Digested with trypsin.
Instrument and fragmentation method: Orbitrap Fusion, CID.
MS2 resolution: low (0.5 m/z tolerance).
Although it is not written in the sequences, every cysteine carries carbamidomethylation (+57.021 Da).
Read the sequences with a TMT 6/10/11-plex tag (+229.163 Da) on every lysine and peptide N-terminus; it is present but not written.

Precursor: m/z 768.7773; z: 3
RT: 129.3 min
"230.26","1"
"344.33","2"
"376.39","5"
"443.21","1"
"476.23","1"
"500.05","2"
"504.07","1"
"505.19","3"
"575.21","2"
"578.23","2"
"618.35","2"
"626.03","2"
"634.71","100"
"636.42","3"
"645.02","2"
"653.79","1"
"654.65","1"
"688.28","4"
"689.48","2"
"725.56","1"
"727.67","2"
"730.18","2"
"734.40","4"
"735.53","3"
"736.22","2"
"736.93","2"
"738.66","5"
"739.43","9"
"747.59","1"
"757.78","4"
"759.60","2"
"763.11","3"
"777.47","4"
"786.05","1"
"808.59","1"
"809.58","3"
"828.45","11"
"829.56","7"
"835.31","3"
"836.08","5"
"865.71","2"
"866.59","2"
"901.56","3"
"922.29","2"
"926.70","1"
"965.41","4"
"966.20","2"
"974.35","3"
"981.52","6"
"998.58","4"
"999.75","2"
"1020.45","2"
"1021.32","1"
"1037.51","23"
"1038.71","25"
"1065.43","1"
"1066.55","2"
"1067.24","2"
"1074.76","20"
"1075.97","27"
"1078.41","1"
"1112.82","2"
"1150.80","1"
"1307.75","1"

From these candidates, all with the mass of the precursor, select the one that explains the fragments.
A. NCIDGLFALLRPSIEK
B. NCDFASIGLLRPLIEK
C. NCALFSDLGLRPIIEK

C. Matched b and y ions: 7 for A, 12 for B and 20 for C.

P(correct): 99%
Labelled peaks: 376.39: y1, 505.19: y2, 618.35: y3, 828.45: y5, 634.71: y9++, 865.71: y13++, 575.21: b3, 688.28: b4, 835.31: b5, 1037.51: b7, 689.48: b4 iso1, 829.56: y5 iso1